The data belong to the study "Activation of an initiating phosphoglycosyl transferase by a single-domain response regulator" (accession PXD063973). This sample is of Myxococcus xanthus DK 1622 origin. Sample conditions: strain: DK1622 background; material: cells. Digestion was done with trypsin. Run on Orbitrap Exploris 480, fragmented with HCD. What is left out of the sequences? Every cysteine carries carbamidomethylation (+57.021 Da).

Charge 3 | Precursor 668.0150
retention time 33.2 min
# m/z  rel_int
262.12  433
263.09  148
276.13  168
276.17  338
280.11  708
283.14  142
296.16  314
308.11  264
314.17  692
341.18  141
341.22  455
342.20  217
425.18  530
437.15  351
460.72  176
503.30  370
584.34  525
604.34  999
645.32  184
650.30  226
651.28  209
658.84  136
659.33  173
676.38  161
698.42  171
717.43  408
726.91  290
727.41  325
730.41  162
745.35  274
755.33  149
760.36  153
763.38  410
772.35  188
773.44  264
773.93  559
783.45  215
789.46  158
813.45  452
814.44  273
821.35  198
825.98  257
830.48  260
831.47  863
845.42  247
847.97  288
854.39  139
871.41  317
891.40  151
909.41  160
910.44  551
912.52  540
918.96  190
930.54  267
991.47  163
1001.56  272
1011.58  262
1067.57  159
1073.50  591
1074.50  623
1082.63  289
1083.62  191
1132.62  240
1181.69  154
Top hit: CFELGDVVAVVTQPDKPK
How sure: firm
Intensity explained: 29% | Protein match: Methionyl-tRNA formyltransferase (fmt, Q1DCG7) | Position in protein: 22-39 | Observed mass: 2001.023 Da | Peptide ends: one end was not made by the enzyme | Residues whose order the peaks leave open: C1-F2, G5-V7, T12-Q13, P14-K18
Peak labels: a2 280.11 | b2 308.11 | DVV internal 314.17 | PDK internal 341.18 | b3 437.15 | y5 584.34 | y14²⁺ 726.91 | y14²⁺ 13C 727.41 | y15²⁺ 783.45 | y7 813.45 | b7 821.35 | y16²⁺ 847.97 | y8 912.52 | b9 991.47 | y9 1011.58 | y10 1082.63 | y11 1181.69